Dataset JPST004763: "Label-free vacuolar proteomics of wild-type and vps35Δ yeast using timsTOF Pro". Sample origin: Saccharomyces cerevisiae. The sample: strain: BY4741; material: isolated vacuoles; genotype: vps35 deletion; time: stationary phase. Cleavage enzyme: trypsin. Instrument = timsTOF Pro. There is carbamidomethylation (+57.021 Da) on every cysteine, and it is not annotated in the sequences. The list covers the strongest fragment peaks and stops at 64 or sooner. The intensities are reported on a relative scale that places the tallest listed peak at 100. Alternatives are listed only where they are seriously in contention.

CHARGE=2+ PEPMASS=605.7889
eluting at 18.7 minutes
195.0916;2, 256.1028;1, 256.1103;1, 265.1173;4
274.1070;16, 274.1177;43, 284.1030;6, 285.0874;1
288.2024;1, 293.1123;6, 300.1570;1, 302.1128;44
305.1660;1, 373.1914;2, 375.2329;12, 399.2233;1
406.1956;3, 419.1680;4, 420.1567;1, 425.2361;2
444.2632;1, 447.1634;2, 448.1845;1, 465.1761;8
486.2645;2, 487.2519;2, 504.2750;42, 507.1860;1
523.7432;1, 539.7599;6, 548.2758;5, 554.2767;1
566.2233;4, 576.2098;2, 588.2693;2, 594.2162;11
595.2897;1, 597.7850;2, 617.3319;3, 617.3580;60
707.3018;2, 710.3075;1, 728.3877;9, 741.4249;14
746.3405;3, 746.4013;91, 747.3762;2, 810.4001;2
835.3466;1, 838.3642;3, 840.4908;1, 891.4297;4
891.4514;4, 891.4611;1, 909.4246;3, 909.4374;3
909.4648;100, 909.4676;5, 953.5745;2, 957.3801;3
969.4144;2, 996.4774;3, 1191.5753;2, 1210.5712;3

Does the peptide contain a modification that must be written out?
No modifications to list.

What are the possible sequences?
DWYEIESIR [very high]

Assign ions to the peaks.
y2 = 288.2024 | y3 = 375.2329 | y4 = 504.2750 | y5 = 617.3580 | y6 = 746.4013 | y7 = 909.4676 | y8^2+ = 548.2758 | b2 = 302.1128 | b3 = 465.1761 | b4 = 594.2162 | b5 = 707.3018 | y4-18 = 486.2645 | y4-17 = 487.2519 | y6-18 = 728.3877 | y7-18 = 891.4611 | y8-17^2+ = 539.7599 | b2-18 = 284.1030 | b3-18 = 447.1634 | b4-18 = 576.2098 | a2 = 274.1177 | a4 = 566.2233 | precursor = 1210.5712 | int(YE-28) = 265.1173 | int(YE) = 293.1123 | int(YEI) = 406.1956

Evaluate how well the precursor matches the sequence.
The calculated m/z equals 605.7906; accordingly, the error equals -2.8 ppm.

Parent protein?
Uncharacterized peptidase YFR006W (YFR006W, P43590), residues 233 to 241.

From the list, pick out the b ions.
b2, b3, b4 and b5.

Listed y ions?
y2, y3, y4, y5, y6, y7 and y8.